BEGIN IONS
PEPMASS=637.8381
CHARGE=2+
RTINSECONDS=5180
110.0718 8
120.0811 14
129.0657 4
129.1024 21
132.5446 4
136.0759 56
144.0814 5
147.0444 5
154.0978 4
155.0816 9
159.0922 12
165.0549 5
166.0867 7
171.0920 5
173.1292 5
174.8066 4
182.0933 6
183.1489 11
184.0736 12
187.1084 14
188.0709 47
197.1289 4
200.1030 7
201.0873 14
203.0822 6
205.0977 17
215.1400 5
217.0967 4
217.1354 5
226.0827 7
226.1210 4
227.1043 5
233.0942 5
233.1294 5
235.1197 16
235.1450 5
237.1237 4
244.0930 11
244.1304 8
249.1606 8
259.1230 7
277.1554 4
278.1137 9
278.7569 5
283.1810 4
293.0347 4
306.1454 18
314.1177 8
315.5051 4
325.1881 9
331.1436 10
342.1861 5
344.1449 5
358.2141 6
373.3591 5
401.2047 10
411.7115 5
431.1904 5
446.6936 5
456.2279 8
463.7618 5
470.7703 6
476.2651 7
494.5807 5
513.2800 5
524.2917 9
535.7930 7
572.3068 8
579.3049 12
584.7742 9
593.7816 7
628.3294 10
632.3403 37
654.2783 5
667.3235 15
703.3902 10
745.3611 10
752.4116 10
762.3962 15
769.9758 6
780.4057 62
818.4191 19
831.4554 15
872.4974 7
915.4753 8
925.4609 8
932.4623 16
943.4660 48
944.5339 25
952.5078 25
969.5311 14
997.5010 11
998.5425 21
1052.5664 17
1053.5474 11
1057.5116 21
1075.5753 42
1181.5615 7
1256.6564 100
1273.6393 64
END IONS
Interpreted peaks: 205.0977 (y1), 306.1454 (y2), 703.3902 (y5), 831.4554 (y6), 944.5339 (y7), 1075.5753 (y8), 200.1030 (b2), 331.1436 (b3), 969.5311 (b8), 535.7930 (b9²⁺), 463.7618 (y7-H2O²⁺), 182.0933 (b2-H2O), 314.1177 (b3-NH3), 952.5078 (b8-NH3), 476.2651 (b8-H2O²⁺), 1052.5664 (b9-H2O), 1053.5474 (b9-NH3), 159.0922 (immonium W)
Sequence: QAMLQRLQTW
P(correct): 0.99
Close rivals: none found
PTMs: none; Monoisotopic mass: 1273.6601 Da; Precursor mass error: +1.2 ppm; Share of listed intensity explained: 20%; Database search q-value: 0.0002; Species: Homo sapiens; Residues the ladder does not order: Q1-A2, R6-Q8

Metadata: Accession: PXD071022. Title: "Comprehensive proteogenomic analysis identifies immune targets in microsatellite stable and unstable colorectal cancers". The sample was taken from Homo sapiens. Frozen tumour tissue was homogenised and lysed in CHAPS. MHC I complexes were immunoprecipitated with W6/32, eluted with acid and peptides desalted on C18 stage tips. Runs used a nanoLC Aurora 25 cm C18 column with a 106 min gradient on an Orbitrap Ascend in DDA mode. The sample: material: primary tumor tissue (colon); clinical group: colorectal adenocarcinoma; extract: HLA class I peptides (W6/32 immunoprecipitation). Digestion: none; peptides measured without protease treatment. Spectra from Orbitrap Ascend.